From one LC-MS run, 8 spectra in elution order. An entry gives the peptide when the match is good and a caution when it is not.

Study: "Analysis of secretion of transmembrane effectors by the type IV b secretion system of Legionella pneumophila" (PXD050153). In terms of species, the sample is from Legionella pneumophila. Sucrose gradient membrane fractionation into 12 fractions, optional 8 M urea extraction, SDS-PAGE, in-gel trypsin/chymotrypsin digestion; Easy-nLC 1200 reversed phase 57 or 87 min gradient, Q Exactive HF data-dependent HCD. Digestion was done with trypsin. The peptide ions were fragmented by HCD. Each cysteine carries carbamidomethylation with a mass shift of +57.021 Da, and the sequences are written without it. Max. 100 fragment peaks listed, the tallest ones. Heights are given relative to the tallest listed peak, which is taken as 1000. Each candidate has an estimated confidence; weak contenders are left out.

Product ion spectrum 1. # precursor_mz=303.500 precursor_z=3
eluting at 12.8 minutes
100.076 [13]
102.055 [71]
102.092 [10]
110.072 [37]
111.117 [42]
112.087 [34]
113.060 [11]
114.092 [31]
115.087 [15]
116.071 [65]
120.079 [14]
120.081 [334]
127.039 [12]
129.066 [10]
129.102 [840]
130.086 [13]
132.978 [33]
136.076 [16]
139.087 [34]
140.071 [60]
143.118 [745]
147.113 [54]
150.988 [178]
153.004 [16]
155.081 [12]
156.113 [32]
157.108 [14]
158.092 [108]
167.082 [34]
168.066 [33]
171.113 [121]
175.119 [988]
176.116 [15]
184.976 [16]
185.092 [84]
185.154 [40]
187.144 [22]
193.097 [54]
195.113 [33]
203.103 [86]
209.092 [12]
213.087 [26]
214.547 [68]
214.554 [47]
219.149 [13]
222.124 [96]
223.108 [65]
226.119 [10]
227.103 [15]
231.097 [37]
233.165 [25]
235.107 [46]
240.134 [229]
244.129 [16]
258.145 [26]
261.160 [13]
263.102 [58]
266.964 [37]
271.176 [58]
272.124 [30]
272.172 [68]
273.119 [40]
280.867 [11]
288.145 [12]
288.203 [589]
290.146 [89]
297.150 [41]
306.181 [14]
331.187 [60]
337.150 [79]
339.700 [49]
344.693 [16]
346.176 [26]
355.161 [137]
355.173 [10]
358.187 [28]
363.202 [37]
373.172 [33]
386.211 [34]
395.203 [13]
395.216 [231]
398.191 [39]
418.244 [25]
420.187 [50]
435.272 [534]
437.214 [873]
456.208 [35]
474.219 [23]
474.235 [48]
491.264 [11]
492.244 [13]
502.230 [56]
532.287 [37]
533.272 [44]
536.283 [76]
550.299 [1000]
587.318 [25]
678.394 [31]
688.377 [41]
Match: TEKDFIR
Estimated confidence: 99%
PTMs: none; Matched intensity: 51%; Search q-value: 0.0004
Explained peaks: 175.119 = y1, 288.203 = y2, 435.272 = y3, 550.299 = y4, 678.394 = y5, 339.700 = y5^2+, 231.097 = b2, 474.219 = b4, 157.108 = y1-H2O, 158.092 = y1-NH3, 271.176 = y2-NH3, 418.244 = y3-NH3, 532.287 = y4-H2O, 533.272 = y4-NH3, 331.187 = y5-NH3^2+, 395.216 = y6-H2O^2+, 213.087 = b2-H2O, 456.208 = b4-H2O, 203.103 = a2, 233.165 = internal FI-CO, 235.107 = internal DF-CO, 240.134 = internal EK-H2O, 244.129 = internal KD, 258.145 = internal EK, 261.160 = internal FI, 263.102 = internal DF, 355.161 = internal EKD-H2O, 373.172 = internal EKD, 102.055 = immonium E, 112.087 = immonium R-NH3, 120.081 = immonium F

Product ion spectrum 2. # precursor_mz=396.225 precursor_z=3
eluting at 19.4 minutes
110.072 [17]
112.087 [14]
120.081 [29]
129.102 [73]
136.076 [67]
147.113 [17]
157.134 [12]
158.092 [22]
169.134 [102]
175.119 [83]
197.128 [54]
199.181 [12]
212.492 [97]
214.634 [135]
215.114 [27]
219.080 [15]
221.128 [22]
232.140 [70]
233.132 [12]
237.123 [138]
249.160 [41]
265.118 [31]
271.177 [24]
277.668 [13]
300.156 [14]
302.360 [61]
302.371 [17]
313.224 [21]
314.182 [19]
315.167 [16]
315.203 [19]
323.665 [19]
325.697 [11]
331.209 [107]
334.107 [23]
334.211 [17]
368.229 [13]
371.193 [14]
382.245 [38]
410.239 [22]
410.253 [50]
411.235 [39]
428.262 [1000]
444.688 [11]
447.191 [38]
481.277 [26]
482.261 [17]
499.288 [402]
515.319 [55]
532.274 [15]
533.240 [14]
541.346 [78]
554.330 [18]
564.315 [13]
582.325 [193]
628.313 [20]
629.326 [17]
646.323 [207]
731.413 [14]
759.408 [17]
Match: KAIDAM[Oxidation]IPVGR
Estimated confidence: 99%
PTMs: oxidation on M6; Matched intensity: 76%; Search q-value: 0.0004
Explained peaks: 175.119 = y1, 232.140 = y2, 331.209 = y3, 428.262 = y4, 214.634 = y4^2+, 541.346 = y5, 271.177 = y5^2+, 313.224 = b3, 499.288 = b5, 646.323 = b6, 323.665 = b6^2+, 759.408 = b7, 158.092 = y1-NH3, 215.114 = y2-NH3, 314.182 = y3-NH3, 410.253 = y4-H2O, 411.235 = y4-NH3, 410.239 = b4-H2O, 481.277 = b5-H2O, 482.261 = b5-NH3, 582.325 = b6-CH4SO, 628.313 = b6-H2O, 731.413 = a7, 169.134 = internal PV-CO, 197.128 = internal PV, 219.080 = internal AM[Oxidation], 300.156 = internal AID, 334.107 = internal DAM[Oxidation], 371.193 = internal AIDA, 447.191 = internal IDAM[Oxidation], 112.087 = immonium R-NH3

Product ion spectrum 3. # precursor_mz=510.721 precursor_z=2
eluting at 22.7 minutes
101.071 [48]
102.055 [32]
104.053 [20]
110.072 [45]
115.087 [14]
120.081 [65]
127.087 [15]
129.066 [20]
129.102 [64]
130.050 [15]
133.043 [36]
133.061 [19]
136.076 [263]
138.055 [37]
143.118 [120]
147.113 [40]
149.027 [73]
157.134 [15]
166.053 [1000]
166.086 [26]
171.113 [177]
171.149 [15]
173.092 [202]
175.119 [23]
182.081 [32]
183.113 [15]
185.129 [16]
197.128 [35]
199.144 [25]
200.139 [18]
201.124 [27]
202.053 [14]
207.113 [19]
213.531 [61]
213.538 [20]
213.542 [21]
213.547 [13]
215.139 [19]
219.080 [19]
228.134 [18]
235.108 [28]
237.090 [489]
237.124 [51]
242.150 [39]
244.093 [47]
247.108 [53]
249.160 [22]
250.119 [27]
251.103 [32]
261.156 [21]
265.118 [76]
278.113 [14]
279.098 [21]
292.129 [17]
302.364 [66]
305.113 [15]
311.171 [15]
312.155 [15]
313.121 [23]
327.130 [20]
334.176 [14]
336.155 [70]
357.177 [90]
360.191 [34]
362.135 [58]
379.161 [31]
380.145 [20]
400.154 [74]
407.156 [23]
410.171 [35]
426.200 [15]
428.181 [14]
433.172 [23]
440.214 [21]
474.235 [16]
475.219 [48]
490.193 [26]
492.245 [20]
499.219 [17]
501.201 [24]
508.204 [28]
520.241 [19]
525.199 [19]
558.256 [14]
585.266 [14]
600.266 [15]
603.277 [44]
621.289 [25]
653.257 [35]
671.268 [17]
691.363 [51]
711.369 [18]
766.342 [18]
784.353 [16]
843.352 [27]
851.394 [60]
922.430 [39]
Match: LGADYTYAM[Oxidation]
Estimated confidence: 99%
PTMs: oxidation on M9; Matched intensity: 67%; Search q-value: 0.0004
Explained peaks: 166.053 = y1, 237.090 = y2, 400.154 = y3, 501.201 = y4, 171.113 = b2, 242.150 = b3, 357.177 = b4, 520.241 = b5, 621.289 = b6, 784.353 = b7, 102.055 = y1-CH4SO, 173.092 = y2-CH4SO, 219.080 = y2-H2O, 336.155 = y3-CH4SO, 600.266 = y5-CH4SO, 843.352 = y8-CH4SO, 603.277 = b6-H2O, 766.342 = b7-H2O, 143.118 = a2, 492.245 = a5, 101.071 = internal GA-CO, 129.066 = internal GA, 207.113 = internal YA-CO, 235.108 = internal YA, 237.124 = internal YT-CO, 244.093 = internal GAD, 247.108 = internal YT-H2O, 251.103 = internal DY-CO, 265.118 = internal YT, 279.098 = internal DY, 362.135 = internal DYT-H2O, 380.145 = internal DYT, 407.156 = internal GADY, 410.171 = internal YTY-H2O, 428.181 = internal YTY, 499.219 = internal YTYA, 104.053 = immonium M, 136.076 = immonium Y

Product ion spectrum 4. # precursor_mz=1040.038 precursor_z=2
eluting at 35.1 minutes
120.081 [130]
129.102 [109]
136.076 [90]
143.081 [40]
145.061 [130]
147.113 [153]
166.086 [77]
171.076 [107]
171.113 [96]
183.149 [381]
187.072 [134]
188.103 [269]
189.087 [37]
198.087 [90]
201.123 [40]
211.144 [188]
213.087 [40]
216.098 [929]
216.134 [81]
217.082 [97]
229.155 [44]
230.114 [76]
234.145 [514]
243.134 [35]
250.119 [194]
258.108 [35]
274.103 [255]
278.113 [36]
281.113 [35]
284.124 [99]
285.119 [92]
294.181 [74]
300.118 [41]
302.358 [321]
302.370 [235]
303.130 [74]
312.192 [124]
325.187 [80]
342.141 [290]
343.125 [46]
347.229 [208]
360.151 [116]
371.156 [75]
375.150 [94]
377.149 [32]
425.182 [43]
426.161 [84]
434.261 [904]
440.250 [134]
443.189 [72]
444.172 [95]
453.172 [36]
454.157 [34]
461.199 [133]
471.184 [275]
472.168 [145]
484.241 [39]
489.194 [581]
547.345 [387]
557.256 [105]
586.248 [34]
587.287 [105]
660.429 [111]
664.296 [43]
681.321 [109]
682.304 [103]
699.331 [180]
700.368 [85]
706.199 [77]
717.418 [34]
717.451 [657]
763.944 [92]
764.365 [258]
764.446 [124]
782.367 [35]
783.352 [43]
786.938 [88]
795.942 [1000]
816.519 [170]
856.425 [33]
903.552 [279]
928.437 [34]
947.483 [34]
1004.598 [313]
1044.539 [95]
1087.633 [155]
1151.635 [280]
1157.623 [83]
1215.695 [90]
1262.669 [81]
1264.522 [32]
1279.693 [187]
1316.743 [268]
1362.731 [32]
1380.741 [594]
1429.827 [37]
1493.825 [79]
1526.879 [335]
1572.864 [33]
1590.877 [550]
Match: NTSGEPITQM[Oxidation]TSVGLISLSK
Estimated confidence: 99%
PTMs: oxidation on M10; Matched intensity: 83%; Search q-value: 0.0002
Explained peaks: 147.113 = y1, 234.145 = y2, 347.229 = y3, 434.261 = y4, 547.345 = y5, 660.429 = y6, 717.451 = y7, 816.519 = y8, 903.552 = y9, 1004.598 = y10, 1151.635 = y11, 1279.693 = y12, 1380.741 = y13, 1493.825 = y14, 1590.877 = y15, 795.942 = y15^2+, 216.098 = b2, 303.130 = b3, 360.151 = b4, 489.194 = b5, 586.248 = b6, 699.331 = b7, 928.437 = b9, 129.102 = y1-H2O, 216.134 = y2-H2O, 1087.633 = y11-CH4SO, 1215.695 = y12-CH4SO, 1262.669 = y12-NH3, 1316.743 = y13-CH4SO, 1362.731 = y13-H2O, 1429.827 = y14-CH4SO, 1526.879 = y15-CH4SO, 1572.864 = y15-H2O, 763.944 = y15-CH4SO^2+, 786.938 = y15-H2O^2+, 198.087 = b2-H2O, 285.119 = b3-H2O, 342.141 = b4-H2O, 343.125 = b4-NH3, 471.184 = b5-H2O, 472.168 = b5-NH3, 681.321 = b7-H2O, 682.304 = b7-NH3, 782.367 = b8-H2O, 783.352 = b8-NH3, 188.103 = a2, 461.199 = a5, 145.061 = internal SG, 171.076 = internal TS-H2O, 171.113 = internal GL, 183.149 = internal PI-CO, 187.072 = internal GE, 189.087 = internal TS, 201.123 = internal IS, 211.144 = internal PI, 230.114 = internal TQ, 274.103 = internal SGE, 284.124 = internal GEP, 294.181 = internal PIT-H2O, 312.192 = internal PIT, 371.156 = internal SGEP, 375.150 = internal TSGE, 377.149 = internal TQM[Oxidation], 440.250 = internal PITQ, 587.287 = internal PITQM[Oxidation], 764.446 = y15-CH4SO^2+ iso1

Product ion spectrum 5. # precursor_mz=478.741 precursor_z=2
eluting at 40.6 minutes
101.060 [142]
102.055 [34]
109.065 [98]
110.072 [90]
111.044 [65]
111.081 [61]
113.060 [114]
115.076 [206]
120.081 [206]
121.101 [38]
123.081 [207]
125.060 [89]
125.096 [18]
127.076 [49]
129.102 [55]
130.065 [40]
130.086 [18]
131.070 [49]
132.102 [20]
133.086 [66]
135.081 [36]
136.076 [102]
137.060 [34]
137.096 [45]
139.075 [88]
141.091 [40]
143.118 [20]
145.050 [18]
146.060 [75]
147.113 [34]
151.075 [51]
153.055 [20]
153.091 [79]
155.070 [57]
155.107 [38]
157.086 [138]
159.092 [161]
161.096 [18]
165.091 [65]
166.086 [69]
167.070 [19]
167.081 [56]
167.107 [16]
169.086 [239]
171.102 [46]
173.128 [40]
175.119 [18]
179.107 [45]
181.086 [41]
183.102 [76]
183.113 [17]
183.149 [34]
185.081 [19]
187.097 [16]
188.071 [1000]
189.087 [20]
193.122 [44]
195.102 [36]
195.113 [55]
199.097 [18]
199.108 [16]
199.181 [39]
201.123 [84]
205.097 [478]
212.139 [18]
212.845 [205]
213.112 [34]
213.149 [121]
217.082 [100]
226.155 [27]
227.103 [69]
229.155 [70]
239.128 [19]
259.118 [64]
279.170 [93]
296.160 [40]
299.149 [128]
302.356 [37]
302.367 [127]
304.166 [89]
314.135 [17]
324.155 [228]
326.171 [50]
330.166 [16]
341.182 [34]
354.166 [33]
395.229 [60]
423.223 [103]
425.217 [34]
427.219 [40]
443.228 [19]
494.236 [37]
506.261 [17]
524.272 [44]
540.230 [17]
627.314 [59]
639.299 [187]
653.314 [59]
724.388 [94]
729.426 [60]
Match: TDLPPEVW
Estimated confidence: 80%
Explained peaks: 205.097 = y1, 304.166 = y2, 627.314 = y5, 217.082 = b2, 330.166 = b3, 427.219 = b4, 524.272 = b5, 653.314 = b6, 506.261 = b5-H2O, 189.087 = a2, 102.055 = immonium E, 159.092 = immonium W

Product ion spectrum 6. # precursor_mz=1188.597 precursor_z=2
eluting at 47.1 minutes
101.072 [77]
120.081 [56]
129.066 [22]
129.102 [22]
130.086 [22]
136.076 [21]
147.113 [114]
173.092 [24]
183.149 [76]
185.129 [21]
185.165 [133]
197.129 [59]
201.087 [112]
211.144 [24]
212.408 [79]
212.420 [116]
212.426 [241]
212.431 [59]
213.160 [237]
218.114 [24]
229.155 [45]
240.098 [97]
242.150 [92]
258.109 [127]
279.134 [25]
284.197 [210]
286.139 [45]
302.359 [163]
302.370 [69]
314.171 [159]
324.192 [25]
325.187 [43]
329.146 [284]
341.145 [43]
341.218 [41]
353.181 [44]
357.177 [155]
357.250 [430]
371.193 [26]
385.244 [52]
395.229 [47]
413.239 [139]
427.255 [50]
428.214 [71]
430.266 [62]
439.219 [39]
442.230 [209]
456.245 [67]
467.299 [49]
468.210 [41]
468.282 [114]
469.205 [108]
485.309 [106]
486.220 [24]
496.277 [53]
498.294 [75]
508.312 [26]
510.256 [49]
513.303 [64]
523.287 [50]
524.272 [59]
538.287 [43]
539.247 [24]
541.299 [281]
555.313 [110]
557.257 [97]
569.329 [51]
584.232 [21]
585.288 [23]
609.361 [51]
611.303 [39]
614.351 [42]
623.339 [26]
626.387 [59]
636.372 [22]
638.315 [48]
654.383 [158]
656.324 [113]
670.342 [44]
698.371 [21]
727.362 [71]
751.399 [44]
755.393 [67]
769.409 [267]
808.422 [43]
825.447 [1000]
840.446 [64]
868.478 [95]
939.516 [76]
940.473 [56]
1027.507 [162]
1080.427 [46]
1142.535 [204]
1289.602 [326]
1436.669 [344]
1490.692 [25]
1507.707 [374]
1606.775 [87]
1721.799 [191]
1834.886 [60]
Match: VLAEQIDVAFFDSDPNEQPIK via the M+1 peak
Estimated confidence: 99%
PTMs: none; Matched intensity: 76%; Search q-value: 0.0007
Explained peaks: 147.113 = y1, 357.250 = y3, 485.309 = y4, 614.351 = y5, 825.447 = y7, 940.473 = y8, 1027.507 = y9, 1142.535 = y10, 1289.602 = y11, 1436.669 = y12, 1507.707 = y13, 1606.775 = y14, 1721.799 = y15, 1834.886 = y16, 213.160 = b2, 284.197 = b3, 413.239 = b4, 541.299 = b5, 654.383 = b6, 769.409 = b7, 868.478 = b8, 939.516 = b9, 129.102 = y1-H2O, 130.086 = y1-NH3, 467.299 = y4-H2O, 468.282 = y4-NH3, 808.422 = y7-NH3, 1490.692 = y13-NH3, 395.229 = b4-H2O, 523.287 = b5-H2O, 524.272 = b5-NH3, 636.372 = b6-H2O, 751.399 = b7-H2O, 185.165 = a2, 385.244 = a4, 513.303 = a5, 626.387 = a6, 173.092 = internal AE-CO, 183.149 = internal PI-CO, 185.129 = internal LA, 201.087 = internal AE, 211.144 = internal PI, 240.098 = internal EQ-H2O, 242.150 = internal QI, 258.109 = internal EQ, 286.139 = internal DVA, 314.171 = internal LAE, 329.146 = internal AEQ, 341.145 = internal PNE, 353.181 = internal EQI-H2O, 357.177 = internal QID, 371.193 = internal EQI, 442.230 = internal LAEQ, 456.245 = internal QIDV, 469.205 = internal PNEQ, 486.220 = internal EQID, 101.072 = immonium Q, 120.081 = immonium F

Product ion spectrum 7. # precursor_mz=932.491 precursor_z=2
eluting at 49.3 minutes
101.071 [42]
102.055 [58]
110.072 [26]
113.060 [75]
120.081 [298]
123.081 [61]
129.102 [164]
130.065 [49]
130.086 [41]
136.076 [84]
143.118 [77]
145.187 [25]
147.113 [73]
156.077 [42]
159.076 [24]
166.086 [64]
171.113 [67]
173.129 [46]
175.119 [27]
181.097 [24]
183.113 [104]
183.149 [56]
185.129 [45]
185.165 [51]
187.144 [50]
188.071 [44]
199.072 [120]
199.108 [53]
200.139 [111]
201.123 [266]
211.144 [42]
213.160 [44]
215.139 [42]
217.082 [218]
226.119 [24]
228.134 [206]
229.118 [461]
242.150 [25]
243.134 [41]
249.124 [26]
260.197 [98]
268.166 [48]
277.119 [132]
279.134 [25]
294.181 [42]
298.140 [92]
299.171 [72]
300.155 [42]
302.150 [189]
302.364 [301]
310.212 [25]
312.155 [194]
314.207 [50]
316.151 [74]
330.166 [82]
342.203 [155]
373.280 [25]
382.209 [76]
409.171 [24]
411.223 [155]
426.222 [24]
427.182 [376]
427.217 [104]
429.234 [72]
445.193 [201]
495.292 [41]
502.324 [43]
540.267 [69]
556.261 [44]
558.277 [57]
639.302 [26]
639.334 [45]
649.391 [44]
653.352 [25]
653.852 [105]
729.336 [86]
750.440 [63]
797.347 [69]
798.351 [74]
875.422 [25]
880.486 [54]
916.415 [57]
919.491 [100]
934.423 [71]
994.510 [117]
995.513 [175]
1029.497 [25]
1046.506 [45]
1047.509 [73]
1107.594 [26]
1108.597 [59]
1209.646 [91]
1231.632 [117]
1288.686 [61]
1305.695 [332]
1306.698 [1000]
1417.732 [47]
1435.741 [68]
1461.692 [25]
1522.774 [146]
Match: IDISEPTIDETFEILK via the M+1 peak
Estimated confidence: 99%
PTMs: none; Matched intensity: 50%; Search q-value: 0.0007
Explained peaks: 147.113 = y1, 260.197 = y2, 373.280 = y3, 502.324 = y4, 649.391 = y5, 750.440 = y6, 994.510 = y8, 1107.594 = y9, 1305.695 = y11, 653.352 = y11^2+, 229.118 = b2, 342.203 = b3, 429.234 = b4, 558.277 = b5, 129.102 = y1-H2O, 130.086 = y1-NH3, 411.223 = b4-H2O, 540.267 = b5-H2O, 201.123 = a2, 314.207 = a3, 298.140 = internal DIS-H2O, 312.155 = internal ISE-H2O, 316.151 = internal DIS, 330.166 = internal ISE, 427.217 = internal ISEP, 445.193 = internal DISE, 556.261 = internal PTIDE, 102.055 = immonium E, 120.081 = immonium F, 653.852 = y11^2+ iso1, 995.513 = y8 iso1, 1108.597 = y9 iso1, 1306.698 = y11 iso1

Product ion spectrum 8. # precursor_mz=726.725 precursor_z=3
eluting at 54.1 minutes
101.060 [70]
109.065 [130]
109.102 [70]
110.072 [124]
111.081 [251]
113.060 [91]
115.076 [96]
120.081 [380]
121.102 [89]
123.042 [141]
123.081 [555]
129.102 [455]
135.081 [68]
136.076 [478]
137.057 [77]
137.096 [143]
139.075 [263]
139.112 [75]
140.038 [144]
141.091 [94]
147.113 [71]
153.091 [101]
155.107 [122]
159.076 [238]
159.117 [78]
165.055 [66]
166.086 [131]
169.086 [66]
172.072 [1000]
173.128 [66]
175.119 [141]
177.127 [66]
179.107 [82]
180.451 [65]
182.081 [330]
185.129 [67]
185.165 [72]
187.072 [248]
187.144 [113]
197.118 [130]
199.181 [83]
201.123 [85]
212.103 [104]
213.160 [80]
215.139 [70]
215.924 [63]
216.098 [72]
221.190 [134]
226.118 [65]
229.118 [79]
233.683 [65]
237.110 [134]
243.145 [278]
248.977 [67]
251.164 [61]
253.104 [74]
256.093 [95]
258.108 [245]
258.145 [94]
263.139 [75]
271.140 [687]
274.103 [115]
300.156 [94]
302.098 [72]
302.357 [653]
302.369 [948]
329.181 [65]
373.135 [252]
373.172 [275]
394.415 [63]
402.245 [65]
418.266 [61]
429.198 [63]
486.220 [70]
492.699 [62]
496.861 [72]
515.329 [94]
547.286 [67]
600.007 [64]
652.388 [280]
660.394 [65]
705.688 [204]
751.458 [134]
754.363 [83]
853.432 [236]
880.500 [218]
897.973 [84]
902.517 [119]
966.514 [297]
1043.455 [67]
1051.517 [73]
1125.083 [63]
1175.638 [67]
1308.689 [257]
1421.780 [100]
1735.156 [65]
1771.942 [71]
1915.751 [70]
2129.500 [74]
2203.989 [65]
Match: GNVIDSAVLGEEIEVHLQVR via the M+1 peak
Estimated confidence: 99%
PTMs: none; Matched intensity: 26%; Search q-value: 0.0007
Explained peaks: 175.119 = y1, 402.245 = y3, 515.329 = y4, 652.388 = y5, 751.458 = y6, 880.500 = y7, 1308.689 = y11, 1421.780 = y12, 172.072 = b2, 271.140 = b3, 243.145 = a3, 256.093 = internal DSA-H2O, 258.145 = internal SAV, 274.103 = internal DSA, 300.156 = internal LGE, 373.172 = internal DSAV, 429.198 = internal LGEE, 110.072 = immonium H